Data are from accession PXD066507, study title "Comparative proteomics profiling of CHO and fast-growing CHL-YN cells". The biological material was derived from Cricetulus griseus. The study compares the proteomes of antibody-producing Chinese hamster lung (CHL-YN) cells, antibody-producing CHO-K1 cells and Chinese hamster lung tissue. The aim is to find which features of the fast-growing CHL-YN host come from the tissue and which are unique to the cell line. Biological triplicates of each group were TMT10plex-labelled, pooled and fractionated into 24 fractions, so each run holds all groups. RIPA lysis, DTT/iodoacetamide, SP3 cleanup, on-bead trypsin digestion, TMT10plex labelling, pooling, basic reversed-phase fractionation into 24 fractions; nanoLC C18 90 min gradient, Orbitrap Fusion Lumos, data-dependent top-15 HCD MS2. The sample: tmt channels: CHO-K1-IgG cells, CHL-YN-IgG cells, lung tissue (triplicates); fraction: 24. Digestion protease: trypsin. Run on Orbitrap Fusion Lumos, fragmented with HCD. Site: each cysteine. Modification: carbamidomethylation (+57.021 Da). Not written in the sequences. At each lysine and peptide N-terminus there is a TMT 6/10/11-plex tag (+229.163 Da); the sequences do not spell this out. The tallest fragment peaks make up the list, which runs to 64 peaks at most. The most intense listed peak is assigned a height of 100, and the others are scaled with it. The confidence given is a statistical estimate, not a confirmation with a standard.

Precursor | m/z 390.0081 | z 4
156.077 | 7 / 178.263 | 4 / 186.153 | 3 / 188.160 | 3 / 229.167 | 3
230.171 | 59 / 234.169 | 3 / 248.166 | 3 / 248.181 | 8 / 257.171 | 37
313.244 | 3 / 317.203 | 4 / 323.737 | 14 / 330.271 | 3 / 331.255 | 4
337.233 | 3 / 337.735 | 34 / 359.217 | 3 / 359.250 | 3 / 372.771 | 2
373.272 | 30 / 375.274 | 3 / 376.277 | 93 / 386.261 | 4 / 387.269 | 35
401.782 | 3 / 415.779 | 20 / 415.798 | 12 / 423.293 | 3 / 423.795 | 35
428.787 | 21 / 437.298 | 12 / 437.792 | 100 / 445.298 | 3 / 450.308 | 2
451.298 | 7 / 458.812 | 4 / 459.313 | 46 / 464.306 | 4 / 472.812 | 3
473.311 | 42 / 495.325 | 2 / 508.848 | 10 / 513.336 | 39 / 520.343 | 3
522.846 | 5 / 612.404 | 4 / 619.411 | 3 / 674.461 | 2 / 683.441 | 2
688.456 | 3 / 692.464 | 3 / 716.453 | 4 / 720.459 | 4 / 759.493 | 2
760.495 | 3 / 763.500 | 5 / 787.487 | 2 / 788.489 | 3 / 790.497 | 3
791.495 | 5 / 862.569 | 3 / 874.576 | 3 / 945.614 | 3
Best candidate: SKVTAVHK
Confidence: almost certain
Modified residues: only the fixed ones
Elemental formula: C62[13C]12H128N15[15N]3O17
Calculated monoisotopic mass: 1556.0018 Da
Backbone bonds with an ion: 7 of 7
Observed mass: 1556.003 Da
Order not shown by the fragments: none
Fragment assignments:
230.171 cleaved tag
257.171 y2++
317.203 b1+
337.735 b2++
359.250 y1-NH3+
376.277 y1+
387.269 b3++
428.787 b4-H2O++
437.792 b4++
464.306 b5-H2O++
473.311 b5++
495.325 y2-H2O+
513.336 y2+
522.846 b6++
612.404 y3+
674.461 b2+
683.441 y4+
874.576 b4+
945.614 b5+